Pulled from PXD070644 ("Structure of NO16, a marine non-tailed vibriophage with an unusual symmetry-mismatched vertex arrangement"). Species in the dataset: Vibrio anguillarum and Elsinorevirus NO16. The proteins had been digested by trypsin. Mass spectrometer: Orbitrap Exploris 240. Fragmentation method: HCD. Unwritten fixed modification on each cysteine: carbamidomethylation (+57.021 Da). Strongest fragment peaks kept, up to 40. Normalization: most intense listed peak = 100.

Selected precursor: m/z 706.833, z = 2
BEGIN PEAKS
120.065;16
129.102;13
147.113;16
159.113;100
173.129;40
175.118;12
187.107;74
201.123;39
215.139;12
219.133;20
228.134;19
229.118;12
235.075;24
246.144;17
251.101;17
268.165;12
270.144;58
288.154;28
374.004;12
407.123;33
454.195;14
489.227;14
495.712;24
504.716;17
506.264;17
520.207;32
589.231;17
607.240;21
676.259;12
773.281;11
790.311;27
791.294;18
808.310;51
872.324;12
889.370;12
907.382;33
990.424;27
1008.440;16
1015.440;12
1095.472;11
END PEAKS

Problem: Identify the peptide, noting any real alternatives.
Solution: {"M[Oxidation]SGDLSSNVTVSVT": "99%"}

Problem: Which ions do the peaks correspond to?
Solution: y1 120.065 | internal VS-CO 159.113 | internal VS 187.107 | y2-H2O 201.123 | y2 219.133 | internal DL 229.118 | b2 235.075 | y3-H2O 288.154 | b4 407.123 | b5 520.207 | b6-H2O 589.231 | b6 607.240 | b7-H2O 676.259 | b8-H2O 790.311 | b8-NH3 791.294 | b8 808.310 | b9-H2O 889.370 | b9 907.382 | b10-H2O 990.424 | b10 1008.440

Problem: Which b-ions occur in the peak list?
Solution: b2, b4, b5, b6, b8, b9 and b10.

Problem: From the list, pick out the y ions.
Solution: y1 and y2.

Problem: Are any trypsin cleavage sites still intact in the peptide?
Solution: No.